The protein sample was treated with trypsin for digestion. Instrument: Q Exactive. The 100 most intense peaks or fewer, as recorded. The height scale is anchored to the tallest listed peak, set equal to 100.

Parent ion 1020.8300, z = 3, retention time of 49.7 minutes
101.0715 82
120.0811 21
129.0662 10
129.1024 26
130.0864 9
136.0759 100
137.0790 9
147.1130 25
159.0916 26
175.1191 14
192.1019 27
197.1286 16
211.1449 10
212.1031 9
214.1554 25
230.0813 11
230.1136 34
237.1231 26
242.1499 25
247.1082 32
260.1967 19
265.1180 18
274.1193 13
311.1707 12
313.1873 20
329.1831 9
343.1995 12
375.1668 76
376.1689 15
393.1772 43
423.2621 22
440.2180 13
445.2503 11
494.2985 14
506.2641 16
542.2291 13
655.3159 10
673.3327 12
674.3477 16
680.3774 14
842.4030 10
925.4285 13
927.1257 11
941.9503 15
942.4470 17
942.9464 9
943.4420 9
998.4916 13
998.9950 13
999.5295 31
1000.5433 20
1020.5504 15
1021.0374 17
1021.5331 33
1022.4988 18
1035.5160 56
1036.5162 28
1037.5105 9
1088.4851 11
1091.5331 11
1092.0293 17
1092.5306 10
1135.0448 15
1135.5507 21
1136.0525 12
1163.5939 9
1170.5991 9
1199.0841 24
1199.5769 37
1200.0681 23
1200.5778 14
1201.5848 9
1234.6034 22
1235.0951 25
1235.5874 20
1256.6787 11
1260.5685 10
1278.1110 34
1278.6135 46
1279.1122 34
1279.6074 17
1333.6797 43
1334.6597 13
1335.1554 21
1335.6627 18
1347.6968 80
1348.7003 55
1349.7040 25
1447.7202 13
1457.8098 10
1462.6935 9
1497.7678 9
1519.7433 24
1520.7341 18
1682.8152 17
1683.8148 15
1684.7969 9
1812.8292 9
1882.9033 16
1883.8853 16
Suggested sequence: YTQLSAGASWIAEYGDPSKPEEWAYIK
Confidence in the match: 99%
PTMs: none
Share of listed intensity explained: 77%
Bonds covered: 19 of 26
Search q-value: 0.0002
What each peak is:
imm. Y 136.0759
imm. Q 101.0715
y11 1347.6968
b3-18 375.1668
y8 1035.5160
y11 isotope 1348.7003
y23^2 isotope 1278.6135
b3 393.1772
y21^2 isotope 1199.5769
int(TQ) 230.1136
y23^2 1278.1110
y23^2 2nd isotope 1279.1122
b2-18 247.1082
y8 isotope 1036.5162
a2 237.1231
imm. W 159.0916
y1-18 129.1024
int(QL) 242.1499
y22^2 isotope 1235.0951
y11 2nd isotope 1349.7040
y1 147.1130
int(QL-28) 214.1554
y13 1519.7433
y21^2 1199.0841
y21^2 2nd isotope 1200.0681
y3 423.2621
y22^2 1234.6034
y19^2 isotope 1135.5507
y24^2 isotope 1335.1554
y22^2 2nd isotope 1235.5874
int(PSK) 313.1873
y2 260.1967
y13 isotope 1520.7341
y24^2 2nd isotope 1335.6627
b2 265.1180
y16^2 isotope 942.4470
y14 1682.8152
y18^2 isotope 1092.0293
y23^2 3rd isotope 1279.6074
b4 506.2641
y16 1882.9033
y11^2 674.3477
b3-18 isotope 376.1689
y16^2 941.9503
y19^2 1135.0448
y14 isotope 1683.8148
y5 680.3774
y4 494.2985
y21^2 3rd isotope 1200.5778
y24^2 1334.6597
int(SW) 274.1193
y17^2 isotope 998.9950
y17^2 998.4916
int(PEEW) 542.2291
int(TQL) 343.1995
y19^2 2nd isotope 1136.0525
int(QLS-18) 311.1707
y18^2 1091.5331
y18^2 2nd isotope 1092.5306
int(AG) 129.0662
int(QLS) 329.1831
y16^2 3rd isotope 943.4420
y9 1163.5939
imm. Y isotope 137.0790
y8 2nd isotope 1037.5105
y1-17 130.0864
y16^2 2nd isotope 942.9464
int(TQ-18) 212.1031